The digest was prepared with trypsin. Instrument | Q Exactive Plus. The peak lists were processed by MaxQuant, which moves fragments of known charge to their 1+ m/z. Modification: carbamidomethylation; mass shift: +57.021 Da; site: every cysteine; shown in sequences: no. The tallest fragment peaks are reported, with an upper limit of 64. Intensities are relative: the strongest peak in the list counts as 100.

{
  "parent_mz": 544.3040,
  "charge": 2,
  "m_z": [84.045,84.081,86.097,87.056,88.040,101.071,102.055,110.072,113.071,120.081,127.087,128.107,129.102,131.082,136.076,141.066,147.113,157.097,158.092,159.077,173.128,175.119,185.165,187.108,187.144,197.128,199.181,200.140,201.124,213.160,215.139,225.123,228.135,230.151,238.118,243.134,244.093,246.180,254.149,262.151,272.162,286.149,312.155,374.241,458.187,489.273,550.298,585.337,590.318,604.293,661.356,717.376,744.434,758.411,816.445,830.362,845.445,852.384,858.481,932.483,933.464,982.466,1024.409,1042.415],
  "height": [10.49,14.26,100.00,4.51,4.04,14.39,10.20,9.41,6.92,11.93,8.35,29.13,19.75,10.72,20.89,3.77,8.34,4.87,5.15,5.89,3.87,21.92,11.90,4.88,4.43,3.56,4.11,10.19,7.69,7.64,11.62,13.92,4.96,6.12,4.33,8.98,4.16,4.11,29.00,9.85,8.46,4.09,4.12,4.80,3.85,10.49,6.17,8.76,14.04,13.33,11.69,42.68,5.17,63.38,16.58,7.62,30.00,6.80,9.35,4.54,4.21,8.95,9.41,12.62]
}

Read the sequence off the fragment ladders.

The uncharged mass of the precursor at m/z 544.3040 (2+) is 1086.593 Da.

Series: y; read from: C-terminus; start: water plus a proton (19.018):
y1 147.113: +128.095 = K
y2 246.180: +99.067 = V
y? 374.241: +128.061 = a gap, perhaps Q, or A + G
y? 489.273: +115.032 = D
y? 604.293: +115.020 = D
y? 717.376: +113.083 = L/I
y? 816.445: +99.069 = V
Final y -> MH+: 271.16 = an unresolved gap

b ions read from the N-terminal end; the starting point is a proton (1.007):
b2 159.077: +158.070 = a gap, perhaps A + S, or G + T
b3 272.162: +113.085 = L/I

Reading, N- to C-terminus: [gap 158.070]LVLDD[gap 128.061]VK (unresolved stretches are given as masses). Mass does not tell L from I, so L stands for either.

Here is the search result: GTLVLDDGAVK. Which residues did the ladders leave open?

GT weighs 158.069, for the gap of 158.070.
GA weighs 128.059, for the gap of 128.061.
The peptide's calculated mass is 1086.592 Da.

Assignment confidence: 99%
Peak identities:
147.113,y1
246.180,y2
374.241,y4
489.273,y5
604.293,y6
717.376,y7
816.445,y8
159.077,b2
272.162,b3
129.102,y1-H2O
141.066,b2-H2O
254.149,b3-H2O
131.082,a2
228.135,GAV internal
244.093,DGA internal
84.081,Imm-K-NH3
86.097,Imm-L/I
88.040,Imm-D